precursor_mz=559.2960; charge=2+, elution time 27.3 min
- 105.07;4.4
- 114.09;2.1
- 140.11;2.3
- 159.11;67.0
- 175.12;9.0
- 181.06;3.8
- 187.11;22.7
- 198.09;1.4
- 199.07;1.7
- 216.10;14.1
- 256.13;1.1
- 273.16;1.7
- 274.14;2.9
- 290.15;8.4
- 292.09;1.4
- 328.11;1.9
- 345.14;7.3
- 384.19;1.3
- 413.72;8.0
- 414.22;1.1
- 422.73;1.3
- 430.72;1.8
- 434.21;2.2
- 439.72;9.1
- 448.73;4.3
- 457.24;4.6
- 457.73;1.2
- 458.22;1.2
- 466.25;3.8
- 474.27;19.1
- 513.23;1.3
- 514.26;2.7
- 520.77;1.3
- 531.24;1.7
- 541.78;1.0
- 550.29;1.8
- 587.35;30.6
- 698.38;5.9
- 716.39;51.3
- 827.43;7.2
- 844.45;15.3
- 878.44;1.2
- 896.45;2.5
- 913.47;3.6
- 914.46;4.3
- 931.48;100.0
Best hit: SVSQELK[+56.0262]DR (0.90)
Mods: propionylation on K7
Theoretical neutral mass: 1116.5775 Da
Error: -0.0 ppm
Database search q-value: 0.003
Neutral mass: 1116.577 Da
Marked peaks: 175.12 (y1); 290.15 (y2); 474.27 (y3); 587.35 (y4); 716.39 (y5); 844.45 (y6); 422.73 (y6^2); 931.48 (y7); 466.25 (y7^2); 187.11 (b2); 274.14 (b3); 531.24 (b5); 457.24 (y3-NH3); 698.38 (y5-H2O); 827.43 (y6-NH3); 413.72 (y6-H2O^2); 414.22 (y6-NH3^2); 913.47 (y7-H2O); 914.46 (y7-NH3); 457.73 (y7-NH3^2); 256.13 (b3-H2O); 384.19 (b4-H2O); 513.23 (b5-H2O); 159.11 (a2); 550.29 (prec-H2O^2); 198.09 (internal-SQ-H2O); 216.10 (internal-SQ); 345.14 (internal-SQE); 458.22 (internal-SQEL)

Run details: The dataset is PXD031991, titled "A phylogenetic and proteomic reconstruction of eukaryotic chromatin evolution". Experimental condition: organism: Acanthamoeba castellanii; extract: acid-extracted histones. The protease here was trypsin. Instrument: Orbitrap Fusion Lumos; fragmentation: HCD.